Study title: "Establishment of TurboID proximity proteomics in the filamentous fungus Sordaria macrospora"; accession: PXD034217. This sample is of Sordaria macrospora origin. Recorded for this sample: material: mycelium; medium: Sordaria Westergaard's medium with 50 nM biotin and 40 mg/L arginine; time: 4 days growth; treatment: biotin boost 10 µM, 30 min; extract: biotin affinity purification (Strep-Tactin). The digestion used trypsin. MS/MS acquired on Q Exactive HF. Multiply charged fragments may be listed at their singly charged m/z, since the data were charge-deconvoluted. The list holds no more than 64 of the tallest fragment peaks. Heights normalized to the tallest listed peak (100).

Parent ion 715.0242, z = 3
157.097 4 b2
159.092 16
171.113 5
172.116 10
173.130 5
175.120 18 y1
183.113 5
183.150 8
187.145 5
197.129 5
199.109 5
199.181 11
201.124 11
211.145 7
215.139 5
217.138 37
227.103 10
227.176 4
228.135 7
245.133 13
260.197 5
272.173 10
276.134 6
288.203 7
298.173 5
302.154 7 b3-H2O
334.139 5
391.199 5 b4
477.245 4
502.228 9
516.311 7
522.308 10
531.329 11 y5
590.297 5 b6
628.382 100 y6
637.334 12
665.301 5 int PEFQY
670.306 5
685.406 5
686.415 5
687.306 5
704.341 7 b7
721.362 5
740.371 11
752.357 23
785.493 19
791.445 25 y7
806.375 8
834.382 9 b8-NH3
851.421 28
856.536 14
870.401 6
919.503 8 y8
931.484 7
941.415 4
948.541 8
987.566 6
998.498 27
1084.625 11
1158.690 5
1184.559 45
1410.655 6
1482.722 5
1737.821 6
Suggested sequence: VGYAAQNFPEFQYPSIVGR, secure
Modified residues: none
Error: -1.2 ppm
Matched intensity: 29%
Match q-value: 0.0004
From protein: Actin-related protein 2 (SMACR_06923, A0A8S8ZVW7)
Location: 19-37
Observed mass: 2142.051 Da
Residues the ladder does not order: V1-G2, Y3-A4, A5-Q6, F8-F11, S15-G18